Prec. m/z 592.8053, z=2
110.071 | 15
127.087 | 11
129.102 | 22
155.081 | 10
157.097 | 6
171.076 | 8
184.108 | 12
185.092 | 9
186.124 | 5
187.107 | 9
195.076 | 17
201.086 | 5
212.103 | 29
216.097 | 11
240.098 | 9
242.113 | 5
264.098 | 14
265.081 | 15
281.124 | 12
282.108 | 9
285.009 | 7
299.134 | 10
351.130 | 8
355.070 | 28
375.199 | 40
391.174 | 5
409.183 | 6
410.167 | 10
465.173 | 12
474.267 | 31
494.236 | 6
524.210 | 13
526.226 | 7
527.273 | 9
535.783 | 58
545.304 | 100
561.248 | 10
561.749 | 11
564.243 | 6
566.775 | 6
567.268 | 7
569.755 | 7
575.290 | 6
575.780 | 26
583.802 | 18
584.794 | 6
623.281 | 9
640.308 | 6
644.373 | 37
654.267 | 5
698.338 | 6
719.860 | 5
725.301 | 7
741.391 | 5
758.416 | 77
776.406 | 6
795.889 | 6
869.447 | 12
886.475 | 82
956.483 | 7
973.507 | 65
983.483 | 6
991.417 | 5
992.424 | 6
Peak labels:
m/z 375.199: y3+ +REA
m/z 474.267: y4+ +V
m/z 545.304: y5+ +A
m/z 644.373: y6+ +V
m/z 758.416: y7+ +N
m/z 886.475: y8+ +Q
m/z 973.507: y9+ +S
m/z 535.783: y10++ +P
m/z 212.103: b2+ +NP
m/z 299.134: b3+ +S
m/z 640.308: b6+ +QNV
m/z 201.086: y2-H2O+
m/z 741.391: y7-NH3+
m/z 869.447: y8-NH3+
m/z 956.483: y9-NH3+
m/z 527.273: y10-NH3++
m/z 195.076: b2-NH3+
m/z 281.124: b3-H2O+
m/z 282.108: b3-NH3+
m/z 409.183: b4-H2O+
m/z 410.167: b4-NH3+
m/z 524.210: b5-NH3+
m/z 623.281: b6-NH3+
m/z 184.108: a2+
m/z 583.802: parent-H2O++
m/z 157.097: int(PS-CO)
m/z 185.092: int(PS)
m/z 216.097: int(SQ)
Sequence: NPSQNVAVREA, 0.99
PTMs: none
Molecular formula: C48H81N17O18
Organism: Homo sapiens
Neutral mass: 1183.596 Da
Order not shown by the fragments: R9-A11

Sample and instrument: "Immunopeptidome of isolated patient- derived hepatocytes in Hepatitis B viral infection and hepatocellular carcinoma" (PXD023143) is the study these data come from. The sample was taken from Homo sapiens. Sample conditions: extract: HLA-I bound peptides (immunoprecipitation). The peptides were measured without protease digestion. Fragmentation by HCD; spectra measured on Orbitrap Fusion Lumos.